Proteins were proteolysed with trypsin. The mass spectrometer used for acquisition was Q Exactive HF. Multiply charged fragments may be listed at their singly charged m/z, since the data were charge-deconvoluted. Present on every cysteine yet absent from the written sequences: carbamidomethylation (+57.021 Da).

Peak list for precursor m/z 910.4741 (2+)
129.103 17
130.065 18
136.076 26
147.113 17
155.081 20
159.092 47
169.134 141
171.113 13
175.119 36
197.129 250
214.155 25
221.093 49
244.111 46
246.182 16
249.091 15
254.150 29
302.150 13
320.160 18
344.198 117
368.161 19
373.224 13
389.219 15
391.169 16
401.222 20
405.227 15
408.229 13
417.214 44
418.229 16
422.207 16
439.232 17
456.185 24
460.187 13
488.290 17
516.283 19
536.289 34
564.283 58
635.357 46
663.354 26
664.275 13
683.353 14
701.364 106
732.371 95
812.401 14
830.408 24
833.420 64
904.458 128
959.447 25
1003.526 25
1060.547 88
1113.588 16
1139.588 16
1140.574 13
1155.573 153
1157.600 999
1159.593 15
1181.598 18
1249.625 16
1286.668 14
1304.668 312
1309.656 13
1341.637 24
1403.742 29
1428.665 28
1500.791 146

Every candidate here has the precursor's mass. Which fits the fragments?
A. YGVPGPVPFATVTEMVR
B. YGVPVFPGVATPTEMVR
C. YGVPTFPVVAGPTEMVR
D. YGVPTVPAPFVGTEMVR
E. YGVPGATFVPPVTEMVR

B, which is YGVPVFPGVATPTEMVR. Matches (b and y ions) = 8 for A, 16 for B, 9 for C, 8 for D and 8 for E.

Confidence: 99%
Peaks accounted for: 175.119 y1 | 405.227 y3 | 732.371 y6 | 833.420 y7 | 904.458 y8 | 1003.526 y9 | 1060.547 y10 | 1157.600 y11 | 1304.668 y12 | 1403.742 y13 | 1500.791 y14 | 221.093 b2 | 320.160 b3 | 417.214 b4 | 516.283 b5 | 663.354 b6 | 1139.588 y11-H2O | 1140.574 y11-NH3 | 302.150 b3-H2O | 389.219 a4 | 488.290 a5 | 635.357 a6 | 155.081 internal PG | 169.134 internal VP-CO | 171.113 internal VA | 197.129 internal VP | 254.150 internal GVP | 344.198 internal PVF | 401.222 internal VFPG | 136.076 imm(Y)